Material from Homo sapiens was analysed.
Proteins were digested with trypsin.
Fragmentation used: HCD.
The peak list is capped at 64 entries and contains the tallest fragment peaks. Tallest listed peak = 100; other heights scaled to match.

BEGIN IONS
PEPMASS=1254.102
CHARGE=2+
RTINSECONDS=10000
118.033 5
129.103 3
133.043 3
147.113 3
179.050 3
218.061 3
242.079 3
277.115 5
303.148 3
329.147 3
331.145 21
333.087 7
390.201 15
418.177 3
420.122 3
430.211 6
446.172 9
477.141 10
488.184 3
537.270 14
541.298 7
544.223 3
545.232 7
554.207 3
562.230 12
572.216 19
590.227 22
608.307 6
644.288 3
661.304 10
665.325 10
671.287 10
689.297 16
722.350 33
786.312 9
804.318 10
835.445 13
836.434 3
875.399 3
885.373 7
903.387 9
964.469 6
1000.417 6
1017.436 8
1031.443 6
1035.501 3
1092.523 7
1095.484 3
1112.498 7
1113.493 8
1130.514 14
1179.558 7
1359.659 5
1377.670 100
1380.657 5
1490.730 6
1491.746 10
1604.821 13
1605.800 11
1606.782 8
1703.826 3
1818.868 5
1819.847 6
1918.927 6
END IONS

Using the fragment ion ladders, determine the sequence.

With a charge of 2+, the precursor at m/z 1254.102 amounts to 2506.189 Da as a neutral molecule.

y series from the C-terminal end, starting value H2O + H+ (19.018):
y1 147.113: +128.095 = K
y(n) 390.201: +243.088 = a gap that could be D + Q, or E + N, or G + W
y(n) 537.270: +147.069 = F
y(n) 608.307: +71.037 = A
y(n) 665.325: +57.018 = G
y(n) 722.350: +57.025 = G
y(n) 835.445: +113.095 = L/I
y(n) 964.469: +129.024 = E
y(n) 1035.501: +71.032 = A
y(n) 1092.523: +57.022 = G
y(n) 1179.558: +87.035 = S
y(n) 1377.670: +198.112 = a gap that could be P + T
Mass difference, last y ion to MH+: 1129.53 = a gap, left open

b series (read from the N-terminus; start 1.007, a proton):
b(n) 420.122: +419.115 = a gap, left open
b(n) 477.141: +57.019 = G
b(n) 590.227: +113.086 = L/I
b(n) 689.297: +99.070 = V
b(n) 804.318: +115.021 = tentatively D
b(n) 903.387: +99.069 = V
b(n) 1017.436: +114.049 = N
b(n) 1130.514: +113.078 = L/I

Combined: [419.115 Da]GLV[115.021 Da]VNL[198.112 Da]SGAELGGAF[243.088 Da]K. These steps give only the mass of each gap. L is written for L/I.

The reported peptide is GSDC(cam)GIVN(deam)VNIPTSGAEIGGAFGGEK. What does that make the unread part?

GSDC(cam) accounts for the 419.115 gap (calc. 419.111).
N(deam) accounts for the 115.021 gap (calc. 115.027).
PT accounts for the 198.112 gap (calc. 198.100).
GGE accounts for the 243.088 gap (calc. 243.086).
Peptide mass: 2506.165 Da (calculated).

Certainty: 99%
Identified fragments:
ion	m/z
y1-H2O	129.103
immonium C(cam)	133.043
y1	147.113
internal-C(cam)G	218.061
b3-H2O	242.079
internal-N(deam)VN	329.147
internal-C(cam)GI	331.145
internal-DC(cam)G	333.087
y4	390.201
b4	420.122
internal-C(cam)GIV	430.211
internal-DC(cam)GI	446.172
b5	477.141
y5	537.270
a6	562.230
b6-H2O	572.216
b6	590.227
y6	608.307
a7	661.304
y7	665.325
b7-H2O	671.287
b7	689.297
y8	722.350
b8-H2O	786.312
b8	804.318
y9	835.445
a9	875.399
b9-H2O	885.373
b9	903.387
y10	964.469
b10-NH3	1000.417
b10	1017.436
y11	1035.501
y12	1092.523
b11-H2O	1112.498
b11-NH3	1113.493
b11	1130.514
y13	1179.558
y15-H2O	1359.659
y15	1377.670
y16	1490.730
y16 13C	1491.746
y17	1604.821
y18	1703.826
y19	1818.868